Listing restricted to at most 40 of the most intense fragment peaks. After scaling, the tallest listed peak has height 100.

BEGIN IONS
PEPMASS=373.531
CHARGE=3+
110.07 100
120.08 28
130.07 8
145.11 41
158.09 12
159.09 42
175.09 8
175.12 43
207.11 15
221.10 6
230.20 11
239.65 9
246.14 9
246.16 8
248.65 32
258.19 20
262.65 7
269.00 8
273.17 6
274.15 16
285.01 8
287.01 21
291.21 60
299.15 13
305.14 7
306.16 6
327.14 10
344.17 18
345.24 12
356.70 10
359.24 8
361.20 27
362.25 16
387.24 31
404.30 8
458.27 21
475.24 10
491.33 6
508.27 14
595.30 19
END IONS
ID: [iTRAQ4plex]-IEHSFWR (probable)
Matched intensity: 56%
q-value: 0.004
From protein: DNA damage-binding protein 1 (Ddb1, Q3U1J4)
Protein positions: 1068-1074
Observed mass: 1117.571 Da
Order taken from the database: none
Labelled peaks: 110.07 (H immonium), 175.12 (y1), 159.09 (W immonium), 145.11 (whole tag), 387.24 (b2), 120.08 (F immonium), 361.20 (y2), 258.19 (b1), 595.30 (y4), 344.17 (y2-17), 508.27 (y3), 158.09 (y1-17), 230.20 (a1), 359.24 (a2), 262.65 (b3(2+))

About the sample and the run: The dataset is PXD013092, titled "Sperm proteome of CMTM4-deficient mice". Biological source: Mus musculus. Recorded for this sample: material: sperm; itraq mix: Cmtm4 knockout and wild type. Proteins were cut into peptides with trypsin. Data were collected on Q Exactive.